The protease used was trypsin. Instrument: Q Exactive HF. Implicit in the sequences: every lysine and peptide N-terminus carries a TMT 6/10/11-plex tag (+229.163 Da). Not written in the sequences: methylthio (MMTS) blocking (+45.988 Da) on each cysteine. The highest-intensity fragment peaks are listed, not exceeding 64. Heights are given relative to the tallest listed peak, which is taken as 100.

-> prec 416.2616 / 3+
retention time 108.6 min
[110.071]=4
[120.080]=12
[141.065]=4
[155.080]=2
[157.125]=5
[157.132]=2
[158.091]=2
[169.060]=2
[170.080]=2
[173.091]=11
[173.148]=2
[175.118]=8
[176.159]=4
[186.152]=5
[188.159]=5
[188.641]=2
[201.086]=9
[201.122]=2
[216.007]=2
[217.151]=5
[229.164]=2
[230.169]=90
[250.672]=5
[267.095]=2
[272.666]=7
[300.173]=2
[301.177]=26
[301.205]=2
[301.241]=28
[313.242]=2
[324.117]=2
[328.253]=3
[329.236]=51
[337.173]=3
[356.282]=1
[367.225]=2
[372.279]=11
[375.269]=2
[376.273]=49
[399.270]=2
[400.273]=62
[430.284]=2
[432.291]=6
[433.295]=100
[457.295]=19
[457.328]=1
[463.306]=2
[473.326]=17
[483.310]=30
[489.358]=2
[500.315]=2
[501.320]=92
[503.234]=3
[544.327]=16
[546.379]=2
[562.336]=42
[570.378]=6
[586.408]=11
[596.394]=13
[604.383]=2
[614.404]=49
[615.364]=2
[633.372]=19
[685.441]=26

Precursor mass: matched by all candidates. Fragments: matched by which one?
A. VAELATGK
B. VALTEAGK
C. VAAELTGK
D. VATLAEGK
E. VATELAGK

D, i.e. VATLAEGK. b and y ions matched: 6 for A, 8 for B, 6 for C, 11 for D and 7 for E.

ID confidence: 0.99
Annotated peaks:
376.273 → y1
188.641 → y1^2+
433.295 → y2
217.151 → y2^2+
562.336 → y3
633.372 → y4
329.236 → b1
400.273 → b2
501.320 → b3
614.404 → b4
685.441 → b5
544.327 → y3-H2O
272.666 → y3-H2O^2+
615.364 → y4-H2O
483.310 → b3-H2O
596.394 → b4-H2O
301.241 → a1
372.279 → a2
473.326 → a3
586.408 → a4
155.080 → int AT-H2O
173.091 → int AT
201.086 → int AE
230.169 → intact tag